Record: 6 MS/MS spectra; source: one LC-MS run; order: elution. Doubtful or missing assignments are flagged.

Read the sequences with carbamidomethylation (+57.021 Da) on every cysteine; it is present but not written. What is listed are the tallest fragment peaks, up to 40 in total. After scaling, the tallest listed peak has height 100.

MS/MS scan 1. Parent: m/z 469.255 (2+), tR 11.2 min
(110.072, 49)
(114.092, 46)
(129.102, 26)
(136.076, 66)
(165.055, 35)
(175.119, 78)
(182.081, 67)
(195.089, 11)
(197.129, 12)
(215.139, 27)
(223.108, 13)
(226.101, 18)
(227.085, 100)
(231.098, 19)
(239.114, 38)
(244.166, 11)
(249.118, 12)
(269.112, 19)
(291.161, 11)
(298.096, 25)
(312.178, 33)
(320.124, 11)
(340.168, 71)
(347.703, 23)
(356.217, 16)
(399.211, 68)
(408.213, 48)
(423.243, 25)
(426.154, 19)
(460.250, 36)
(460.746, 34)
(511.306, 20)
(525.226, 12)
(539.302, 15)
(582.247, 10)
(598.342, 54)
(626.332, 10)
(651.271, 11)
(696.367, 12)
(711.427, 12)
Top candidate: no reliable match
Observed mass: 936.495 Da

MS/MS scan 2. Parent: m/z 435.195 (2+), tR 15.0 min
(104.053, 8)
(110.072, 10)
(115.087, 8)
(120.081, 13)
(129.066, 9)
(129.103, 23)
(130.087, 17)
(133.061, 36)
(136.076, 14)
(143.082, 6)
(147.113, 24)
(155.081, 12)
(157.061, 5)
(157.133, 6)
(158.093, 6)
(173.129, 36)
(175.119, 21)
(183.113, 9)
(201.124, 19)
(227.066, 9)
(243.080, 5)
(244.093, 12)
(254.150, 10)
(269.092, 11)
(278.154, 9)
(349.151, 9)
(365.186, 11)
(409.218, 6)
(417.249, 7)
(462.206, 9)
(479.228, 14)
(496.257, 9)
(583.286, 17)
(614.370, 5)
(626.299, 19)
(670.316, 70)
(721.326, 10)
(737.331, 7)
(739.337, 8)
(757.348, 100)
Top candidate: unknown
Observed mass: 868.375 Da

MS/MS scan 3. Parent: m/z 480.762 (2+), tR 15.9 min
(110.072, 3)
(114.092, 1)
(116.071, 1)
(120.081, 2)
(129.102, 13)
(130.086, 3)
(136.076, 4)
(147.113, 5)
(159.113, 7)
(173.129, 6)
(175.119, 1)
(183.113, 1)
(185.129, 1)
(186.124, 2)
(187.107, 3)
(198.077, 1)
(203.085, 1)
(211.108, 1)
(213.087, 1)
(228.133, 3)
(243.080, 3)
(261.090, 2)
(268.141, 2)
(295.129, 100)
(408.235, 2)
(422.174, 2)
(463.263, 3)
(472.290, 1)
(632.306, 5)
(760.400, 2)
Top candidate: no confident match
Observed mass: 959.509 Da

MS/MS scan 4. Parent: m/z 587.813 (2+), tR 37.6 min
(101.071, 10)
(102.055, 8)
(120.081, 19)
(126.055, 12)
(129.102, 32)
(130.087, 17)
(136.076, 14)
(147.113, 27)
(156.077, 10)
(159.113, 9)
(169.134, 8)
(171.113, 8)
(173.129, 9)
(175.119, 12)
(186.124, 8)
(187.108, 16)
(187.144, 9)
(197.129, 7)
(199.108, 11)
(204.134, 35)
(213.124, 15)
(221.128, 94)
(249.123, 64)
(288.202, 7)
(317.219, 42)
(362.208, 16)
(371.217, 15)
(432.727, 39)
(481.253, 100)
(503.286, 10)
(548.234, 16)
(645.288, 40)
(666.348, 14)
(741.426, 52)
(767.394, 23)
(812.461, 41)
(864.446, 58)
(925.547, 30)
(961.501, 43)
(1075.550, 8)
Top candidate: VSEEIEDIIK [0.65]; or anything else [0.35]
Observed mass: 1173.611 Da
Annotated peaks: [(129.102, "y1-H2O"), (147.113, "y1"), (130.087, "y1-NH3"), (187.108, "b2"), (159.113, "a2"), (102.055, "imm E"), (1075.550, "y9")]
Probable second peptide in the scan: TFIAPVQELR (2+), giving y1 175.119, b2 249.123, y2 288.202, b3 362.208, y6 741.426, y7 812.461, y8 925.547

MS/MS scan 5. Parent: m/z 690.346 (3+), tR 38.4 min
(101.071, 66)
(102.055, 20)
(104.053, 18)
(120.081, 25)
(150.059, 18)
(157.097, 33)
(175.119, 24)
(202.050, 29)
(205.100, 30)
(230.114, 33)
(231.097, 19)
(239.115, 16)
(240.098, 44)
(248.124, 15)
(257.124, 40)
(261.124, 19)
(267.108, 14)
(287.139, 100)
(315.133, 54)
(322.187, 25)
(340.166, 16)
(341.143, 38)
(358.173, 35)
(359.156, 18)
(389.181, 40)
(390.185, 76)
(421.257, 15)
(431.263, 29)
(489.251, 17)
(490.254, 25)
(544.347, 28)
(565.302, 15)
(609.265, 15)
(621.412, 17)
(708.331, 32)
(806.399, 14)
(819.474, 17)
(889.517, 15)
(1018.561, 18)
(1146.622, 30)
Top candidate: unknown
Observed mass: 2068.016 Da

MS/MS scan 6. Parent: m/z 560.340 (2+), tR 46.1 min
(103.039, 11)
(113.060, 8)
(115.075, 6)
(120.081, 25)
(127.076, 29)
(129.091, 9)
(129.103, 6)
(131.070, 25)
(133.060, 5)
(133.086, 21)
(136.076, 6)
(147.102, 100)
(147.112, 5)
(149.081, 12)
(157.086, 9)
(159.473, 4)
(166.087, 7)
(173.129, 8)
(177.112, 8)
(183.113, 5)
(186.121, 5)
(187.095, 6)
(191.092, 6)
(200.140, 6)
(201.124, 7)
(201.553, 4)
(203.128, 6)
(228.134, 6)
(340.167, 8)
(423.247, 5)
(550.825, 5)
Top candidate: unassigned
Observed mass: 1118.665 Da

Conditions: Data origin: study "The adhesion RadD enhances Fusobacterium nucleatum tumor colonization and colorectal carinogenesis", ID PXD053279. Sample: Homo sapiens. The study asks which human colorectal cancer cell surface receptor binds the Fusobacterium nucleatum adhesin RadD. Biotinylated membrane proteins from wild type or radD-deleted F. nucleatum were immobilised on streptavidin resin as bait and incubated with HCT116 cell membrane proteins. The bound proteins were then identified by mass spectrometry. The sample: strain: HCT116 (prey membrane proteins); material: streptavidin pull-down eluate; genotype: radD deletion F. nucleatum bait; treatment: bait: biotinylated F. nucleatum membrane proteins. Cleavage enzyme: trypsin. Precursors were fragmented using HCD; instrument: Q Exactive HF.